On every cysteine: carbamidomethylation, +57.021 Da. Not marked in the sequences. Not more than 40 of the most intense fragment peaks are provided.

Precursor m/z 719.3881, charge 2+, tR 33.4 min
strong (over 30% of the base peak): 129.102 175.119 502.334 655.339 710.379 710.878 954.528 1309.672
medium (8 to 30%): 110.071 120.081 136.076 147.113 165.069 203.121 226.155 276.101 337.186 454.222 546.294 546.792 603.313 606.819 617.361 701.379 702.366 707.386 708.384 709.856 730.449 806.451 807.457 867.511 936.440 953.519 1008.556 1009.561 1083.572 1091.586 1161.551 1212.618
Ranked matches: {"KPEESHLDTLLR": 0.99}
Explained intensity: 62%
Cleavages seen: 9 of 11
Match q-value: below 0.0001
Neutral mass: 1436.762 Da
Stretches of unproven order: T9-L11
Fragment annotation:
  110.07 imm(H)
  175.12 y1
  226.16 b2
  337.19 b3-18
  502.33 y4
  606.82 y10(2+)
  617.36 y5
  655.34 y11(2+)
  710.38 prec-18(2+)
  710.88 prec-17(2+)
  730.45 y6
  867.51 y7
  936.44 b8
  954.53 y8
  1083.57 y9
  1212.62 y10
  1309.67 y11

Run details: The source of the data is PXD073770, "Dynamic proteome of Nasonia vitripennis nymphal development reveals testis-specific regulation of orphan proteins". The sample is from Nasonia vitripennis. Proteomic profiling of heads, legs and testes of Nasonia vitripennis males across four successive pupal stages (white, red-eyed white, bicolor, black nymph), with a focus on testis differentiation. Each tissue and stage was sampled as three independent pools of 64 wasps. The peptides come from proteins digested with trypsin. Source instrument: Q Exactive HF.